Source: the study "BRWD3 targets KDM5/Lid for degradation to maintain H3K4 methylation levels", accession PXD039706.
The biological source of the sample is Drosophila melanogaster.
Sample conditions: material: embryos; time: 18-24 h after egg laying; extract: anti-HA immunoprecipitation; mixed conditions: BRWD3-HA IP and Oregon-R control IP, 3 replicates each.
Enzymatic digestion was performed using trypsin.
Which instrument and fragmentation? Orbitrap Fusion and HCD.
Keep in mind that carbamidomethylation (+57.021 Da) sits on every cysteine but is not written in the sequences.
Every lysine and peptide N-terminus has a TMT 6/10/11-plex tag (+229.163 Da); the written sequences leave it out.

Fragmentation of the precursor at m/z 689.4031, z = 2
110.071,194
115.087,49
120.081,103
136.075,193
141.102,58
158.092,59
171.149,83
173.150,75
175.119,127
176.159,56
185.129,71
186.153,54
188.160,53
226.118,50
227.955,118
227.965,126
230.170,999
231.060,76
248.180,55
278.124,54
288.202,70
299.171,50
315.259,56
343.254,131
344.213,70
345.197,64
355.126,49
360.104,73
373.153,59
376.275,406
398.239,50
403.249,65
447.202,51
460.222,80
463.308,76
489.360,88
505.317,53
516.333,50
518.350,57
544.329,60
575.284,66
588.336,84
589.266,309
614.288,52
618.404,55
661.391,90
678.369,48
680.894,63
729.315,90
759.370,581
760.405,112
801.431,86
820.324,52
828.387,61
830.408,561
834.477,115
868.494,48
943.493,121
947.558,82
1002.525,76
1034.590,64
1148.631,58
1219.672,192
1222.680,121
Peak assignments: y1 = 376.28; y2 = 505.32; y3 = 618.40; y5 = 834.48; y6 = 947.56; y7 = 1034.59; b1 = 344.21; b3 = 544.33; b5 = 760.41; b7 = 1002.53; a2 = 403.25; a3 = 516.33; prec-NH3^2+ = 680.89; whole tag = 230.17
Top hit: NSLSELEK 0.98
Modifications: only the fixed ones
Calculated monoisotopic mass: 1376.7917 Da
Error: -0.0 ppm
Cleavages seen: 6 of 7
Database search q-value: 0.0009